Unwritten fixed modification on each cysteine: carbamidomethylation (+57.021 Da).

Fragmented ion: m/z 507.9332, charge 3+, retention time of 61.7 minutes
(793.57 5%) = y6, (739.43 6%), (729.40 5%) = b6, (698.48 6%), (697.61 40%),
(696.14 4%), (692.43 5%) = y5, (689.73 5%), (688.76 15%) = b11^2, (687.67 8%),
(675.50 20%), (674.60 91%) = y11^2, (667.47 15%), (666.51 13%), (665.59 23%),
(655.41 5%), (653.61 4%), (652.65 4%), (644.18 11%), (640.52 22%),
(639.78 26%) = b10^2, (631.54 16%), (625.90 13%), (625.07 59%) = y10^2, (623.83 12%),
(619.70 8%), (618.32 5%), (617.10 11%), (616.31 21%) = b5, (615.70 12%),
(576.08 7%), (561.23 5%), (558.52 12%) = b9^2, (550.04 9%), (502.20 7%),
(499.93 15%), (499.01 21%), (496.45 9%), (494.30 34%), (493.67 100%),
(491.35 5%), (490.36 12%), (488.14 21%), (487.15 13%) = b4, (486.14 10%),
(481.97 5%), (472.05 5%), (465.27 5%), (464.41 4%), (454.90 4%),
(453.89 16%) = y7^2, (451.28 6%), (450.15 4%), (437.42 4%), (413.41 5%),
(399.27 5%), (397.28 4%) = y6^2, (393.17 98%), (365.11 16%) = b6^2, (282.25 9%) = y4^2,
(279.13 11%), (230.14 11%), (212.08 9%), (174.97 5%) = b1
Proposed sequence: [Carbamyl]-MVGRELTERYPK
Confidence in the match: 85%
Lower-ranked matches: none found
Modified residues: carbamylation on the N-terminus; Molecular formula: C65H108N20O20S; Mass error: +0.5 ppm; Bond coverage: 10 of 11; Species: Bacillus subtilis; Stretches of unproven order: G3-R4

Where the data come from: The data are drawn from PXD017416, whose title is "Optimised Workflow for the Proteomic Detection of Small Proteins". Taxon: Bacillus subtilis subsp. subtilis str. 168. Sample conditions: strain: 168 trp+; material: cells; extract: Lys-C digest; method: LTQ Orbitrap Elite, CID. For these spectra the fragmentation method was CID. Fragment masses are of low resolution, good to about 0.5 m/z.